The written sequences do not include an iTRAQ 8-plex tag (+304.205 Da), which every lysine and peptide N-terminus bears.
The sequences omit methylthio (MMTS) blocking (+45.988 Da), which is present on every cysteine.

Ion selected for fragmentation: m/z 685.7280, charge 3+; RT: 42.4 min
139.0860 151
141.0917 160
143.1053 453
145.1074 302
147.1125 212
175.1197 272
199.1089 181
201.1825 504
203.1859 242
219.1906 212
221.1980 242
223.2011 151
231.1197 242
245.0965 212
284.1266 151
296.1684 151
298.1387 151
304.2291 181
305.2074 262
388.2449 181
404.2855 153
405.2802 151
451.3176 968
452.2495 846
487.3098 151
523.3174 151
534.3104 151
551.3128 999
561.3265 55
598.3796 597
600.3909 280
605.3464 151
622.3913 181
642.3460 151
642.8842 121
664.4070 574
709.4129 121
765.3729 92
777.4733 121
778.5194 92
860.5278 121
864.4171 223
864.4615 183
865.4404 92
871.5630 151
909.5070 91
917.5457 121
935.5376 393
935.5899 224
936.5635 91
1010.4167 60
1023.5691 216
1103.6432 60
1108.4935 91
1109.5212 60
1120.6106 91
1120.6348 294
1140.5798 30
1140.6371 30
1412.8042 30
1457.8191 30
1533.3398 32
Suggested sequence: M(+15.99)VIITGPPEAQFK
Assignment confidence: 0.99
Could also be: n/a
PTMs: oxidation on M1
Backbone bonds with an ion: 8 of 12
Precursor neutral mass: 2054.162 Da
Order not fixed by the main ion series: T5-G6, P8-Q11
Peak identities: 298.1387 int PEA, 451.3176 y1, 452.2495 b1, 523.3174 a2, 551.3128 b2, 598.3796 y2, 664.4070 b3, 709.4129 y3-NH3, 777.4733 b4, 860.5278 b5-H2O, 909.5070 y5-NH3, 917.5457 b6-H2O, 935.5376 b6, 1023.5691 y6, 1120.6348 y7, 1457.8191 b11

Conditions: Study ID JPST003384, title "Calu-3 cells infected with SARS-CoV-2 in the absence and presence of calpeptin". Biological source: Homo sapiens. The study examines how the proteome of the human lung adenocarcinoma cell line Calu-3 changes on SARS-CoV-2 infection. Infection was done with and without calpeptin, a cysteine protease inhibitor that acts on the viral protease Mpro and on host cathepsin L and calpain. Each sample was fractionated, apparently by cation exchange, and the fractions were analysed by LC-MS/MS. Recorded for this sample: strain: Calu-3; material: cells. Digest: trypsin. The spectra were recorded on TripleTOF 5600.